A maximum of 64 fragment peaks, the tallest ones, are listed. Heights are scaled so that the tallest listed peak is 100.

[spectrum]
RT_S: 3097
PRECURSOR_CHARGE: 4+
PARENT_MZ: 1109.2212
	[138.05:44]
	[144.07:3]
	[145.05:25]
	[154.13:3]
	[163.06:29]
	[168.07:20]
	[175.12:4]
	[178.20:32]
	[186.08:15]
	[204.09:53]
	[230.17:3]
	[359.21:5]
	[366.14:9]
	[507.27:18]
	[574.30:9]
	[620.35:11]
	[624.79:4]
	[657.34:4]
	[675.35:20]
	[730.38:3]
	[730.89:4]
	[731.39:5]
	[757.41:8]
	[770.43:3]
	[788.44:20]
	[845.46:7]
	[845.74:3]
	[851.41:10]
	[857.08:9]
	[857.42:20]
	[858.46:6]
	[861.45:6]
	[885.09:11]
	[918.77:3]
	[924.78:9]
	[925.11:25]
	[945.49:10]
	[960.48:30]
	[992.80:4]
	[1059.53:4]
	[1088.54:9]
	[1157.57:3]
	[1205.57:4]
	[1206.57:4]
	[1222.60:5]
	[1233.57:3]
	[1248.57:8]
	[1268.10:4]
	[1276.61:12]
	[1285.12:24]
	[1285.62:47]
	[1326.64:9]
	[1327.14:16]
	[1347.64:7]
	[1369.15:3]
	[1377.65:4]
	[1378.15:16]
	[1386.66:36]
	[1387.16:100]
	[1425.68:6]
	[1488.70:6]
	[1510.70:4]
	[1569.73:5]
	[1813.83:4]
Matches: {"[TMT6plex]-ESQTIGDQC[Carbamidomethyl]VYN[Glycan:HexNAc2Hex9]STHLGFQR": "90%"}
Modifications: a TMT 6/10/11-plex tag on the N-terminus, carbamidomethylation on C9 and an N-glycan of composition HexNAc2Hex9 on N12; Chemical formula: C176[13C]4H286N33[15N]O92S; Monoisotopic mass: 4432.8572 Da; Mass error: -0.3 ppm; Protein match: Alpha-1-acid glycoprotein 1 (Orm1, Q60590); Order not shown by the fragments: S2-Q3, G17-Q19
Matched peaks: 1387.16 Y1++ isotope, 204.09 HexNAc, 1285.62 Y0++ isotope, 138.05 HexNAc fragment, 1386.66 Y1++, 960.48 b7, 925.11 Y1+++ isotope, 1285.12 Y0++, 788.44 b5, 168.07 HexNAc-2H2O, 675.35 b4, 857.42 Y0+++ isotope, 507.27 y4, 186.08 HexNAc-H2O, 620.35 y5, 945.49 y8, 1088.54 b8, 574.30 b3, 857.08 Y0+++, 924.78 Y1+++, 366.14 HexHexNAc, 1248.57 b9, 757.41 y6, 1347.64 b10, 845.46 b6, 858.46 y7, 1222.60 y10, 359.21 b1, 175.12 y1, 657.34 b4-H2O, 1206.57 y10-NH3 isotope, 1205.57 y10-NH3, 1059.53 y9, 1510.70 b11, 144.07 HexNAc fragment, 770.43 b5-H2O, 230.17 whole tag

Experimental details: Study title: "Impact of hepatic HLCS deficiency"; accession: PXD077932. Sample: Mus musculus. The sample: run type: fraction series; material: liver; genotype: Hlcs floxed; time: 24 h fasted; tmt mix: eGFP-injected control and iCre-injected Hlcs liver knockout; fraction: 20. Digestion: trypsin. Which instrument and fragmentation? Orbitrap Fusion Lumos and HCD.